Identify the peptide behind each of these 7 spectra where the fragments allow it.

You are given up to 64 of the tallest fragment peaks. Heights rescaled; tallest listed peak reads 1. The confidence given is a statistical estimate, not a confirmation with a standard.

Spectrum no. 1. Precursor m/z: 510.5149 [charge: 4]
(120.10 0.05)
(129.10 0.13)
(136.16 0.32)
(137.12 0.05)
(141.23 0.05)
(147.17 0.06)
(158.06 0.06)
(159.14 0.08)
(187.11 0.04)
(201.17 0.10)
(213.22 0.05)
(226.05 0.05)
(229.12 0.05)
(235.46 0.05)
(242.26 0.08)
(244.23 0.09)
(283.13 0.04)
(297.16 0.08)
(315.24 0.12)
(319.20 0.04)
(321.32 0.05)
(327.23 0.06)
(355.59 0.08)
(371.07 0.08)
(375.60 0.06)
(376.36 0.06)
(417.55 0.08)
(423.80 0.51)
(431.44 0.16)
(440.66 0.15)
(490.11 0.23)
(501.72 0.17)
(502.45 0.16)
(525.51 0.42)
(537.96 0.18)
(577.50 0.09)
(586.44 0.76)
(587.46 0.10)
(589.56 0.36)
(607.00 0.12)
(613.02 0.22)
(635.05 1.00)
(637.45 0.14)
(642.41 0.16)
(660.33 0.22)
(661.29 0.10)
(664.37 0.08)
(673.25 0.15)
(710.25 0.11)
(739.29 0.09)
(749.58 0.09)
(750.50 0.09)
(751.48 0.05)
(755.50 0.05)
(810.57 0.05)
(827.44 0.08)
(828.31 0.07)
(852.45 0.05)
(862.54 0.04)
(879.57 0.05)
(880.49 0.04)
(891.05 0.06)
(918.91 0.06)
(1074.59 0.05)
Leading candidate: KLENC[+125.0477]NYAVELGKHPAK (confidence 90%)
Peak identities:
(120.10 0.05) (unassigned)
(129.10 0.13) (y1-H2O+)
(136.16 0.32) (imm Y)
(137.12 0.05) (unassigned)
(141.23 0.05) (unassigned)
(147.17 0.06) (y1+)
(158.06 0.06) (y3++)
(159.14 0.08) (unassigned)
(187.11 0.04) (unassigned)
(201.17 0.10) (y2-NH3+)
(213.22 0.05) (unassigned)
(226.05 0.05) (unassigned)
(229.12 0.05) (unassigned)
(235.46 0.05) (unassigned)
(242.26 0.08) (b2+)
(244.23 0.09) (unassigned)
(283.13 0.04) (unassigned)
(297.16 0.08) (y3-H2O+)
(315.24 0.12) (y3+)
(319.20 0.04) (y6++)
(321.32 0.05) (unassigned)
(327.23 0.06) (unassigned)
(355.59 0.08) (unassigned)
(371.07 0.08) (b3+)
(375.60 0.06) (unassigned)
(376.36 0.06) (unassigned)
(417.55 0.08) (unassigned)
(423.80 0.51) (unassigned)
(431.44 0.16) (y8-H2O++)
(440.66 0.15) (y8++)
(490.11 0.23) (y9++)
(501.72 0.17) (unassigned)
(502.45 0.16) (unassigned)
(525.51 0.42) (y10++)
(537.96 0.18) (unassigned)
(577.50 0.09) (unassigned)
(586.44 0.76) (unassigned)
(587.46 0.10) (unassigned)
(589.56 0.36) (unassigned)
(607.00 0.12) (y11++)
(613.02 0.22) (unassigned)
(635.05 1.00) (unassigned)
(637.45 0.14) (y6+)
(642.41 0.16) (unassigned)
(660.33 0.22) (unassigned)
(661.29 0.10) (unassigned)
(664.37 0.08) (unassigned)
(673.25 0.15) (unassigned)
(710.25 0.11) (unassigned)
(739.29 0.09) (unassigned)
(749.58 0.09) (unassigned)
(750.50 0.09) (unassigned)
(751.48 0.05) (unassigned)
(755.50 0.05) (unassigned)
(810.57 0.05) (unassigned)
(827.44 0.08) (b6+)
(828.31 0.07) (unassigned)
(852.45 0.05) (unassigned)
(862.54 0.04) (unassigned)
(879.57 0.05) (y8+)
(880.49 0.04) (unassigned)
(891.05 0.06) (unassigned)
(918.91 0.06) (unassigned)
(1074.59 0.05) (unassigned)

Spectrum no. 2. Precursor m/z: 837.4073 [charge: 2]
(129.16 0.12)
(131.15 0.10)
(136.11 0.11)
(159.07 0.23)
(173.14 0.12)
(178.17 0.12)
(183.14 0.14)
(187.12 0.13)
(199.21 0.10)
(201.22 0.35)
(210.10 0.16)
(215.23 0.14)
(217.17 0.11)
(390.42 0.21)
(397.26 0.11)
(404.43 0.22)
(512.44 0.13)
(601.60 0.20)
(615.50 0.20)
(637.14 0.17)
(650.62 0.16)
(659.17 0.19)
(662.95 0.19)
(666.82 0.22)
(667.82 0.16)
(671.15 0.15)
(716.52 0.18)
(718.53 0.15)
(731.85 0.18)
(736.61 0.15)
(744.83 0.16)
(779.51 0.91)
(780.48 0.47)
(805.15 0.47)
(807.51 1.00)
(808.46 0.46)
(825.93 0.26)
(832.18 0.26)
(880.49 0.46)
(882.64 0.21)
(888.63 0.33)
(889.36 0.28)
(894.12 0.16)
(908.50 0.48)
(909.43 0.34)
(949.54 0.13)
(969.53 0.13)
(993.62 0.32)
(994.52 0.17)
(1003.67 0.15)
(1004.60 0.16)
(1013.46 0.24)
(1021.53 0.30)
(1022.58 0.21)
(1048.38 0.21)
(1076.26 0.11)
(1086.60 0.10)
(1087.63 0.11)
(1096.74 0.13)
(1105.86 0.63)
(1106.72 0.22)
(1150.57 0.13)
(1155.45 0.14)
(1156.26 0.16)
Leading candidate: not identified

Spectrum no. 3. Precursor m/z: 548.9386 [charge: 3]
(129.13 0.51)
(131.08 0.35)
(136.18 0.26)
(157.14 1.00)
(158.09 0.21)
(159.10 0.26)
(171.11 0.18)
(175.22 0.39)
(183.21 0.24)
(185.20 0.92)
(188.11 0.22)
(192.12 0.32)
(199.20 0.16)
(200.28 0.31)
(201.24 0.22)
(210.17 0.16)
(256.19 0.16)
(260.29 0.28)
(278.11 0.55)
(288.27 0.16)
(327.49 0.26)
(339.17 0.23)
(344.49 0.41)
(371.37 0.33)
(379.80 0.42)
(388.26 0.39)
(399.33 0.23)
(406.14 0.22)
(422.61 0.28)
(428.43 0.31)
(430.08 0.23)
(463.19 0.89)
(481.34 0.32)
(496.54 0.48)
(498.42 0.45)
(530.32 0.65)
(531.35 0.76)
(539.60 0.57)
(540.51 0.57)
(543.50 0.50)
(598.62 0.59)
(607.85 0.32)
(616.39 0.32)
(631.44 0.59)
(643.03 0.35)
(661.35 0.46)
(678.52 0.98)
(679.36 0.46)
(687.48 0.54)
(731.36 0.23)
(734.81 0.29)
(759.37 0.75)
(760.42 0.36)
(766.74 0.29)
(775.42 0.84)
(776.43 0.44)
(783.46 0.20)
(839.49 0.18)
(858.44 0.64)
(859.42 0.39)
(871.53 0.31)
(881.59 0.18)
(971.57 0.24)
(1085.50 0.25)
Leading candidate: GQEAQVEKSEMGVPR (confidence 40%); else something unlisted (confidence 60%)
Peak identities:
(129.13 0.51) (unassigned)
(131.08 0.35) (unassigned)
(136.18 0.26) (unassigned)
(157.14 1.00) (y1-H2O+)
(158.09 0.21) (unassigned)
(159.10 0.26) (unassigned)
(171.11 0.18) (unassigned)
(175.22 0.39) (y1+)
(183.21 0.24) (unassigned)
(185.20 0.92) (unassigned)
(188.11 0.22) (unassigned)
(192.12 0.32) (unassigned)
(199.20 0.16) (unassigned)
(200.28 0.31) (unassigned)
(201.24 0.22) (unassigned)
(210.17 0.16) (unassigned)
(256.19 0.16) (unassigned)
(260.29 0.28) (unassigned)
(278.11 0.55) (unassigned)
(288.27 0.16) (unassigned)
(327.49 0.26) (unassigned)
(339.17 0.23) (unassigned)
(344.49 0.41) (unassigned)
(371.37 0.33) (y3+)
(379.80 0.42) (unassigned)
(388.26 0.39) (y7++)
(399.33 0.23) (unassigned)
(406.14 0.22) (unassigned)
(422.61 0.28) (unassigned)
(428.43 0.31) (y4+)
(430.08 0.23) (unassigned)
(463.19 0.89) (unassigned)
(481.34 0.32) (unassigned)
(496.54 0.48) (unassigned)
(498.42 0.45) (unassigned)
(530.32 0.65) (y14+++)
(531.35 0.76) (unassigned)
(539.60 0.57) (unassigned)
(540.51 0.57) (unassigned)
(543.50 0.50) (unassigned)
(598.62 0.59) (unassigned)
(607.85 0.32) (unassigned)
(616.39 0.32) (unassigned)
(631.44 0.59) (unassigned)
(643.03 0.35) (unassigned)
(661.35 0.46) (unassigned)
(678.52 0.98) (unassigned)
(679.36 0.46) (unassigned)
(687.48 0.54) (b13++)
(731.36 0.23) (unassigned)
(734.81 0.29) (unassigned)
(759.37 0.75) (unassigned)
(760.42 0.36) (unassigned)
(766.74 0.29) (unassigned)
(775.42 0.84) (y7+)
(776.43 0.44) (y7+ isotope)
(783.46 0.20) (unassigned)
(839.49 0.18) (unassigned)
(858.44 0.64) (unassigned)
(859.42 0.39) (unassigned)
(871.53 0.31) (unassigned)
(881.59 0.18) (unassigned)
(971.57 0.24) (unassigned)
(1085.50 0.25) (unassigned)

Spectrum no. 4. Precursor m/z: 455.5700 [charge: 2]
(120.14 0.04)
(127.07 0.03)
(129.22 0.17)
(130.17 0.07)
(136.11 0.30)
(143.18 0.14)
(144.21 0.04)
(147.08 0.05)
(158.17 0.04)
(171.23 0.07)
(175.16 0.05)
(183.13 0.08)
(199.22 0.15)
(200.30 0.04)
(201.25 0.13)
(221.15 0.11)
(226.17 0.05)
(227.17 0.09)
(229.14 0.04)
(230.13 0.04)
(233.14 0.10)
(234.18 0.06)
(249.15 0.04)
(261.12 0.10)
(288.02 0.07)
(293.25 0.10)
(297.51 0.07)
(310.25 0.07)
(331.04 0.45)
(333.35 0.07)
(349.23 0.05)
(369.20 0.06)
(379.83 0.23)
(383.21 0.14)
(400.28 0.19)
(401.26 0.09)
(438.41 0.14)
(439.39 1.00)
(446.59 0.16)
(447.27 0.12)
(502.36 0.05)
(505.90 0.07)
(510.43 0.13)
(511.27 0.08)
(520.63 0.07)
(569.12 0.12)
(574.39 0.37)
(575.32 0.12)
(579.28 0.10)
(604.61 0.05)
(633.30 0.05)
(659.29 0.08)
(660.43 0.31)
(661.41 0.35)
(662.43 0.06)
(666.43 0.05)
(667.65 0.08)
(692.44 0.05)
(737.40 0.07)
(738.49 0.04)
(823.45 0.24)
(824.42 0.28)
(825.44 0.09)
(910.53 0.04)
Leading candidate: no reliable match

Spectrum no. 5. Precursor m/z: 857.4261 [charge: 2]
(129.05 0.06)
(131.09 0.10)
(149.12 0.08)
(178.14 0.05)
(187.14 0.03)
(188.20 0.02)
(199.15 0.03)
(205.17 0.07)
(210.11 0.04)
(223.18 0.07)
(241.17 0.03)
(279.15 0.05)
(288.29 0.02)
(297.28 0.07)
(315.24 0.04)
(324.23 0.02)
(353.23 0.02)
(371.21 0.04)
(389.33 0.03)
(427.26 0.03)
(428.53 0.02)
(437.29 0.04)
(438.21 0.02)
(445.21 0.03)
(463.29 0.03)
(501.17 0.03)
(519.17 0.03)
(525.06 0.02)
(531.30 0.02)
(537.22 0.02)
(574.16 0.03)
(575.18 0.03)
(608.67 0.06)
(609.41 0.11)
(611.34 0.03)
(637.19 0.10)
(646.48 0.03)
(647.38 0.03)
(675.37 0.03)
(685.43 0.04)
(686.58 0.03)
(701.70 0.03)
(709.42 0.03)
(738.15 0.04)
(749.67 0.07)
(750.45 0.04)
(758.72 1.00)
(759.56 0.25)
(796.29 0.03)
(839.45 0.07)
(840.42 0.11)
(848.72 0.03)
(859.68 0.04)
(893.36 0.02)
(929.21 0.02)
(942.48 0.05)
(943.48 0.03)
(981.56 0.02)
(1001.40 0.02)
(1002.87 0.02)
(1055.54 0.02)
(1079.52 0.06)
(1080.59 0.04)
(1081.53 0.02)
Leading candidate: unknown

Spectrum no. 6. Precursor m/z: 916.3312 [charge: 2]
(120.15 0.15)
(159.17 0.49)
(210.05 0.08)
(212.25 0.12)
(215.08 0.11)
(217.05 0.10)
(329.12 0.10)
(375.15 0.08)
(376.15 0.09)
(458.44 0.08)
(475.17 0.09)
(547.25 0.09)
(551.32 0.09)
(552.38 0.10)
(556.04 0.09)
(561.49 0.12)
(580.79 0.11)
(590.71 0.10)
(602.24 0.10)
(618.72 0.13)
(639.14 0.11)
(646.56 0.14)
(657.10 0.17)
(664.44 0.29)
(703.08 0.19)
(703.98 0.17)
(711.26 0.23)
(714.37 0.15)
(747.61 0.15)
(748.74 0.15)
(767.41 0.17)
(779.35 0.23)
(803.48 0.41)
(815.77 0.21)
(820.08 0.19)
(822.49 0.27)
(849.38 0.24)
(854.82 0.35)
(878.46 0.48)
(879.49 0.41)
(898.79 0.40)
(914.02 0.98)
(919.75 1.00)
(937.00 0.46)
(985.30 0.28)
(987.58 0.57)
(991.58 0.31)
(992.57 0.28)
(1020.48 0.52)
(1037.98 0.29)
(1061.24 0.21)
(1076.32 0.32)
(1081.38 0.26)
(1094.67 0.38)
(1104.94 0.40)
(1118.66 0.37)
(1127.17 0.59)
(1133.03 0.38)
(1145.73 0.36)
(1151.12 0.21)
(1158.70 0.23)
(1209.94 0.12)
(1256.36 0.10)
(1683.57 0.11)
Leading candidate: no confident match

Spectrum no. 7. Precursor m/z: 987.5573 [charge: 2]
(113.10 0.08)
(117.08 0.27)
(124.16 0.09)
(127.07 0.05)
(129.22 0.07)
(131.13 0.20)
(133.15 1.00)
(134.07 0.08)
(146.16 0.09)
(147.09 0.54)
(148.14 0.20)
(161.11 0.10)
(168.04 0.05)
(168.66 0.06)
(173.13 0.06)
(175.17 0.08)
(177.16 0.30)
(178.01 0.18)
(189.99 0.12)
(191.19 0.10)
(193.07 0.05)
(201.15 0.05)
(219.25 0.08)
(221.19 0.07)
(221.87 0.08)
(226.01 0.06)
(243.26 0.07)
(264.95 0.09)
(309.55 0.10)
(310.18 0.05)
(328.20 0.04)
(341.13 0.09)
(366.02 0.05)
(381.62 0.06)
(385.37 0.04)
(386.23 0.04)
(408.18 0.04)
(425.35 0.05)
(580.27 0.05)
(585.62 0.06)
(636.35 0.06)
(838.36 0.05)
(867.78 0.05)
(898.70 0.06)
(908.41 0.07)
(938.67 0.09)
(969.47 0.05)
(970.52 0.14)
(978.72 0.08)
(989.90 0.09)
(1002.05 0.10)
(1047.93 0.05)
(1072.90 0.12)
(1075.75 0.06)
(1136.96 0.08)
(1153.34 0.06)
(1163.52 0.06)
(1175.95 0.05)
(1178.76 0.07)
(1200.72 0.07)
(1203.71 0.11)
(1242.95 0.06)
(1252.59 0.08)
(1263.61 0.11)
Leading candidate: none found

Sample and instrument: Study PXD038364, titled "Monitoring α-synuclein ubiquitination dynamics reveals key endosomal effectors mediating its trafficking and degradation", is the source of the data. Species of origin: Homo sapiens. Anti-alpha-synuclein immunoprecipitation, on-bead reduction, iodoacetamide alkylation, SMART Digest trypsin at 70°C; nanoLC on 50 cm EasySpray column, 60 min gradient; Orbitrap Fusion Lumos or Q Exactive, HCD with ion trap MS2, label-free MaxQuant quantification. The sample was digested using trypsin. The fragment scans are low resolution (about ±0.5 m/z).